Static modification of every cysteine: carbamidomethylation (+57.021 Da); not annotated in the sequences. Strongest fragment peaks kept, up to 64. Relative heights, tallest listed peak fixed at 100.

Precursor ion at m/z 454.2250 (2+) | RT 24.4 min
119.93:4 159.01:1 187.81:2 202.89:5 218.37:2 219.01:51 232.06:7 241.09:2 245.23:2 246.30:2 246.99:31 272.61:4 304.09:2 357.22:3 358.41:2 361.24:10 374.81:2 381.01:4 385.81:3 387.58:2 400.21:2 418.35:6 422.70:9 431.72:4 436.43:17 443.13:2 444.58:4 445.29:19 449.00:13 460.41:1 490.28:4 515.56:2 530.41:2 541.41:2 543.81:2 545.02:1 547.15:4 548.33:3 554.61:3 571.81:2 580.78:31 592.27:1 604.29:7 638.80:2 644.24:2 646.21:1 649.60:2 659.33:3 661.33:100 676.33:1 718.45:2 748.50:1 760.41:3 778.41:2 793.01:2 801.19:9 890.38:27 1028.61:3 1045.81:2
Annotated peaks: {"232.06": "y2 +GR", "361.24": "y3 +E", "490.28": "y4 +E", "604.29": "y5 +N", "661.33": "y6 +G", "760.41": "y7 +V", "246.99": "b2 +FV", "418.35": "b4 +GN", "547.15": "b5 +E", "676.33": "b6 +E", "400.21": "b4-H2O", "530.41": "b5-NH3", "659.33": "b6-NH3", "219.01": "a2", "445.29": "prec-H2O++"}
First choice: FVGNEEGR, probability 0.99
Mods: none | Elemental formula: C38H58N12O14 | Monoisotopic mass: 906.4195 Da | Explained intensity: 57% | Source protein: Glutamate synthase (NADPH), homotetrameric (dnm_073720, A0A975BU42) | Residues: 350-357 | Precursor neutral mass: 906.435 Da | Order not shown by the fragments: G7-R8

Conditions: Taxonomy: Desulfonema magnum str. Montpellier. Recorded for this sample: material: cells; medium: benzoate; extract: whole-cell lysate, in-solution tryptic digest (shotgun). Enzyme: trypsin. The instrument in this experiment was Bruker Daltonics amaZon series. The fragment scans are low resolution (about ±0.5 m/z).